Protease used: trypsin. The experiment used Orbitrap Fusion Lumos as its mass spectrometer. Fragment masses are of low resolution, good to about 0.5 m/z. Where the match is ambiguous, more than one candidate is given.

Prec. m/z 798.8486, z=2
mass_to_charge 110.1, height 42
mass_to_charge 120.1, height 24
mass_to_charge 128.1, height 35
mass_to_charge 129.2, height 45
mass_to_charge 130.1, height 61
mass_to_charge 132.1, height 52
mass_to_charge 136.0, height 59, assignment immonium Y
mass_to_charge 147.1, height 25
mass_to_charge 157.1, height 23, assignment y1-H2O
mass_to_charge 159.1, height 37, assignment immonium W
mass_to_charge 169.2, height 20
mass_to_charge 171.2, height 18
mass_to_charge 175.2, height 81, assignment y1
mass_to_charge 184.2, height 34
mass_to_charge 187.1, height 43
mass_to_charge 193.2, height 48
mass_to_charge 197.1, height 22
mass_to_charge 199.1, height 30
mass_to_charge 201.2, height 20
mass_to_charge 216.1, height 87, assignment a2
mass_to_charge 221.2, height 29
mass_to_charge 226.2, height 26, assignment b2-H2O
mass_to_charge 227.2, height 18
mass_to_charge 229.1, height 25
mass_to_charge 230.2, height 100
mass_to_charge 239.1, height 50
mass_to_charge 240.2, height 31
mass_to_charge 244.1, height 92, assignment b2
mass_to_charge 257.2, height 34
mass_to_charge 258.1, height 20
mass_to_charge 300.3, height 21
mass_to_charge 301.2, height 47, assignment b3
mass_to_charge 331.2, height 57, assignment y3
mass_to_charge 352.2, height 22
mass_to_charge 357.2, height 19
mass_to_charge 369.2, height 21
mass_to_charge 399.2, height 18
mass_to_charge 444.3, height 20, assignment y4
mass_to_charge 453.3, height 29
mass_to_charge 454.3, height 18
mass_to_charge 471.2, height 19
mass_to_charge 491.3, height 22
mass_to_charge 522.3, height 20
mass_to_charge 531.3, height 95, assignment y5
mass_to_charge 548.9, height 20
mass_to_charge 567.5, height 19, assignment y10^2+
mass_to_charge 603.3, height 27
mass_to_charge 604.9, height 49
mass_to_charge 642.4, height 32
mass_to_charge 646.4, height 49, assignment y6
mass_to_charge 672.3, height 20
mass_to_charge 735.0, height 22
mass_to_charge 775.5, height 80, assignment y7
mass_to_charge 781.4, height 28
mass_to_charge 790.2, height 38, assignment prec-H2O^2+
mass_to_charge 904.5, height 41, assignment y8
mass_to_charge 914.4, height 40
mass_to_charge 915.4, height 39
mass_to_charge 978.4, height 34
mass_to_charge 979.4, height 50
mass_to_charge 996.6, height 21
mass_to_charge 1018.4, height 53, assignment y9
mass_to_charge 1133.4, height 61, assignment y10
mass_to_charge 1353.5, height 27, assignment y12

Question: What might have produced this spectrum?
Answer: GWGYDNEEDSLGVR - firm, 99%

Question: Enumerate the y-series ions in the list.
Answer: y1, y3, y4, y5, y6, y7, y8, y9, y10 and y12.

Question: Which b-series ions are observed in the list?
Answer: b2 and b3.

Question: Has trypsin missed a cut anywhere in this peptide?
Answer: Missed sites: 0.

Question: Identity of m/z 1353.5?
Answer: It is y12 at m/z 1353.5: the last 12 residues (GYDNEEDSLGVR), charge 1+.